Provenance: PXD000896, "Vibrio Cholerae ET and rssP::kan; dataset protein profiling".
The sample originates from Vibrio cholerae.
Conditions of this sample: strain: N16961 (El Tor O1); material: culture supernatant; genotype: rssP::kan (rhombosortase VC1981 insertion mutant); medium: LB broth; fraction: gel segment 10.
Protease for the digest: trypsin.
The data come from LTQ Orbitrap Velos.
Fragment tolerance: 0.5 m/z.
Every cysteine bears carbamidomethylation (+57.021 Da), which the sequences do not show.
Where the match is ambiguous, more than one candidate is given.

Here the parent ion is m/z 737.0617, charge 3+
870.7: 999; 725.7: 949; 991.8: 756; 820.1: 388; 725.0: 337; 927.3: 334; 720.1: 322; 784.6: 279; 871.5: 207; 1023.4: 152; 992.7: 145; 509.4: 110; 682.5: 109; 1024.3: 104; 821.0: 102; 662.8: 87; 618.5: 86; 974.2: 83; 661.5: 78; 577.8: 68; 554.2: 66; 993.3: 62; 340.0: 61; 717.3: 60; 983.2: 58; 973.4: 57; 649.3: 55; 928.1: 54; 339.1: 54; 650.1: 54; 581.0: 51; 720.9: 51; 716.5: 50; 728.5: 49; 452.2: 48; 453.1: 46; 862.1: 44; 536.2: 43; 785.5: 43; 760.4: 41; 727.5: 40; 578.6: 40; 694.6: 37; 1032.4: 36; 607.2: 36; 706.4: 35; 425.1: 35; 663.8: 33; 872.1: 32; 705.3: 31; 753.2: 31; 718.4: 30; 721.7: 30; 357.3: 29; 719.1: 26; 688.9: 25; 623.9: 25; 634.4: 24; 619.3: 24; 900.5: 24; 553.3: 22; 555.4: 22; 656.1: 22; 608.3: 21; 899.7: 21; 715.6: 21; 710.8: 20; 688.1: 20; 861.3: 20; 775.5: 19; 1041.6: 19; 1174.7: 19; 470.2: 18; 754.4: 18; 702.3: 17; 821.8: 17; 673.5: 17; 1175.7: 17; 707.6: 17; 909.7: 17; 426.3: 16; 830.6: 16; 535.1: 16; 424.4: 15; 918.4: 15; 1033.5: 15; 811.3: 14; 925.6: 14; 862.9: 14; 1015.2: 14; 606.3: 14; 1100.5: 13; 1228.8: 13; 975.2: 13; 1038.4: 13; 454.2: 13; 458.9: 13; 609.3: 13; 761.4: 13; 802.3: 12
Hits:
1) QVEITAENGLHTRPAAQFVK - 99%
Theoretical neutral mass: 2208.1651 Da; Explained intensity: 60%; Bonds covered: 11 of 19; Protein match: Phosphocarrier protein HPr (ptsH, Q9KTD6); Position in protein: 5-24; Stretches of unproven order: Q1-V2, T12-R13, P14-K20
Matched peaks: 870.7 (y16^2+) | 725.7 (b13^2+) | 991.8 (y18^2+) | 820.1 (y15^2+) | 927.3 (y17^2+) | 720.1 (y13^2+) | 784.6 (y14^2+) | 1023.4 (b19-H2O^2+ or b19-NH3^2+) | 509.4 (y9^2+) | 682.5 (b19-H2O^3+) | 662.8 (y12^2+) | 618.5 (y17^3+) | 577.8 (y10^2+) | 452.2 (b4-H2O) | 760.4 (y7) | 357.3 (b3) | 634.4 (y11^2+) | 553.3 (b5-H2O) | 761.4 (y7 13C)